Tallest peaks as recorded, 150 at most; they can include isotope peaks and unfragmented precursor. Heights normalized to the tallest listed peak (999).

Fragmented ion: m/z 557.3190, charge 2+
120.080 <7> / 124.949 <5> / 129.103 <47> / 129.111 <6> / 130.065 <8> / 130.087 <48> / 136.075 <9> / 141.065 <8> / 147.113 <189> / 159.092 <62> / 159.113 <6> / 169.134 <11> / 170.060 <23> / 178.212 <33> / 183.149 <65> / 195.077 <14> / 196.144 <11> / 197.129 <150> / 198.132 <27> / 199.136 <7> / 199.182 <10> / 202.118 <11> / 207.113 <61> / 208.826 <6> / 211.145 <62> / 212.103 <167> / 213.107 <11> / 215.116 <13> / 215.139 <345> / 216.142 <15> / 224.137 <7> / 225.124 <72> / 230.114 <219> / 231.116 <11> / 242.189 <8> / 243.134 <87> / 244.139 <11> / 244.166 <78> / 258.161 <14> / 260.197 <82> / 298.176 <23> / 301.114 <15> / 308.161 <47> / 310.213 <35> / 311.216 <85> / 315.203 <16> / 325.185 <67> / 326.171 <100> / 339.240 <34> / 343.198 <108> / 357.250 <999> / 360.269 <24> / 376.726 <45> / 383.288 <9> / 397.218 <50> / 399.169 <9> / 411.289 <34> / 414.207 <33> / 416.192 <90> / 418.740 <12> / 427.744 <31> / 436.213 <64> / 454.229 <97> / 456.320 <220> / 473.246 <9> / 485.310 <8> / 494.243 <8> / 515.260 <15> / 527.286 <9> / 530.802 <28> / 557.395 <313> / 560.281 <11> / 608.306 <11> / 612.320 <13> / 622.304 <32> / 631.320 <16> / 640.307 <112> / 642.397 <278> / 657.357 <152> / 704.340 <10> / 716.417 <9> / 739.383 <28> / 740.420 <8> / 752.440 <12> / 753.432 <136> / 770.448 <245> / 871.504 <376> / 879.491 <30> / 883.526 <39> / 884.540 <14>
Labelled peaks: 147.113 y1 +K | 260.197 y2 +L | 357.250 y3 +P | 456.320 y4 +V | 642.397 y5 +W | 871.504 y7 +TQ | 243.134 b2 +EL | 129.103 y1-H2O | 130.087 y1-NH3 | 339.240 y3-H2O | 753.432 y6-NH3 | 427.744 y7-NH3(2+) | 225.124 b2-H2O | 326.171 b3-H2O | 454.229 b4-H2O | 640.307 b5-H2O | 739.383 b6-H2O | 215.139 a2 | 169.134 int. VP-CO | 183.149 int. PL-CO | 197.129 int. VP | 202.118 int. TQ-CO | 211.145 int. PL | 212.103 int. TQ-H2O | 230.114 int. TQ | 310.213 int. VPL | 325.185 int. LTQ-H2O | 343.198 int. LTQ | 416.192 int. TQW | 515.260 int. TQWV | 159.092 immonium W | 198.132 int. VP+i | 199.136 int. VP+2i | 213.107 int. TQ-H2O+i | 216.142 a2+i | 231.116 int. TQ+i | 244.139 b2+i
Candidates, best first:
1. ELTQWVPLK (0.99)
Formula: C53H84N12O14; Calculated monoisotopic mass: 1112.6230 Da; Bonds covered: 6 of 8; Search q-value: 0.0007; Residues the ladder does not order: E1-L2, T3-Q4

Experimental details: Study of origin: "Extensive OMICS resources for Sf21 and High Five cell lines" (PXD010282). Organisms in this study: Spodoptera frugiperda and Trichoplusia ni. Conditions of this sample: strain: High Five; material: cells; extract: tryptic peptides, high pH reversed-phase prefractionated; method: MaxQuant Andromeda peak list, HCD FTMS. Peptides were produced with trypsin as the protease. Note that fragments of known charge are reported as if singly charged.